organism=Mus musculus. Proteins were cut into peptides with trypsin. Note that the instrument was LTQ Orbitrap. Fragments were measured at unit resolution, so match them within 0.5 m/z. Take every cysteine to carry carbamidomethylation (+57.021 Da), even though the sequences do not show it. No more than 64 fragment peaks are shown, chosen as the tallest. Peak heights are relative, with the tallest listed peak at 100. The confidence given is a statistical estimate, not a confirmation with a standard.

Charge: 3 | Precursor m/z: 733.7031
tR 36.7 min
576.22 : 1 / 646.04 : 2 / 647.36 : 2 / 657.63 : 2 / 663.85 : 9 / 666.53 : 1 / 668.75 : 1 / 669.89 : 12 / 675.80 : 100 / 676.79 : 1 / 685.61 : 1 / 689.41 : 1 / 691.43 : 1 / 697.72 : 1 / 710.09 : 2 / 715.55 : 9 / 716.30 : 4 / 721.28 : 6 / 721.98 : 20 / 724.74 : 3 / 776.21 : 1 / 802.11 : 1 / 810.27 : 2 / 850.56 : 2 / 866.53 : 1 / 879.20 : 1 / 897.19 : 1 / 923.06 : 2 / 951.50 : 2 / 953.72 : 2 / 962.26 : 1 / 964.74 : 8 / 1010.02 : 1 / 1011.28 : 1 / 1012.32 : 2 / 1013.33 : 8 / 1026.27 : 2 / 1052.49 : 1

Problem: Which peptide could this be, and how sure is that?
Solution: SSPPVEHPAGTSTTDNDVIIR(+6)
Estimated confidence: 99%

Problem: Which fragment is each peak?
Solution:
* 669.89 = y19-H2O+++
* 675.80 = b14++ or y19+++
* 716.30 = b7-H2O
* 850.56 = y7
* 964.74 = y18++
* 1013.33 = y19++

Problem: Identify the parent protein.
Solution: Ankycorbin (Rai14, Q9EP71), residues 413 to 433.

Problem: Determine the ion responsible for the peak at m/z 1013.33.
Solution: For m/z 1013.33, the assignment is y19++: the last 19 residues (PPVEHPAGTSTTDNDVIIR), charge 2+.

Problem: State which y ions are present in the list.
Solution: y7, y18 and y19.

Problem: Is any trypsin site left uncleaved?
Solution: No, none.